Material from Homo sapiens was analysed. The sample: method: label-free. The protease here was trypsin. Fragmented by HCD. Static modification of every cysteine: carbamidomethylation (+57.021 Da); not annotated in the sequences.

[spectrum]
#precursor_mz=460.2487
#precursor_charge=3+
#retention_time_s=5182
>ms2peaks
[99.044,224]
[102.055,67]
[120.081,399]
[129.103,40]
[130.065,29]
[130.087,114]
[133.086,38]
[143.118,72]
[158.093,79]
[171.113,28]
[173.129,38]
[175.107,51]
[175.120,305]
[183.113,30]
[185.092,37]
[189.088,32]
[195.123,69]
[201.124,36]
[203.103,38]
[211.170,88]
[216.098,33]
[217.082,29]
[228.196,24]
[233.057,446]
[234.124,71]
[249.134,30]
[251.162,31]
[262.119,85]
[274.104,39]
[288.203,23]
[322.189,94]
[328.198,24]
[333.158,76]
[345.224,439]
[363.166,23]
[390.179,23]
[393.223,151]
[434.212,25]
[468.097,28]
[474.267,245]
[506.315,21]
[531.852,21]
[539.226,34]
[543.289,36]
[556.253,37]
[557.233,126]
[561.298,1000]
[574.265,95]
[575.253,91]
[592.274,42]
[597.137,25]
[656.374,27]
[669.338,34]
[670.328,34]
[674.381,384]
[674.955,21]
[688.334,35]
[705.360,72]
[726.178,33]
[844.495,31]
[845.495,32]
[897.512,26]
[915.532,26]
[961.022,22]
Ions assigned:
y1: 175.120
y2: 288.203
y3: 345.224
y4: 474.267
y5: 561.298
y6: 674.381
y8: 844.495
y9: 915.532
b2: 203.103
b6: 592.274
b7: 705.360
y1-17: 158.093
y3-17: 328.198
y5-18: 543.289
y6-18: 656.374
y9-18: 897.512
b2-18: 185.092
b6-18: 574.265
b6-17: 575.253
b7-17: 688.334
a2: 175.107
int. GI-28: 143.118
int. GI: 171.113
int. LS-28: 173.129
int. LS-18: 183.113
int. SQ[+0.9840]-28: 189.088
int. LS: 201.124
int. TN: 216.098
int. SQ[+0.9840]: 217.082
int. NF-28: 234.124
int. NF: 262.119
int. SQ[+0.9840]G: 274.104
int. NFA: 333.158
int. TNF: 363.166
int. NFAG: 390.179
immonium F: 120.081
y8 isotope: 845.495
ID: TTNFAGILSQ[+0.9840]GLR (0.99)
Formula: C60H99N17O20
Precursor error: -0.7 ppm
Intensity explained: 69%
Backbone bonds with an ion: 10 of 12
Protein match: Poly [ADP-ribose] polymerase 1 (PARP1, P09874)
Location: 866-878
Neutral mass: 1377.724 Da
Residues the ladder does not order: N3-F4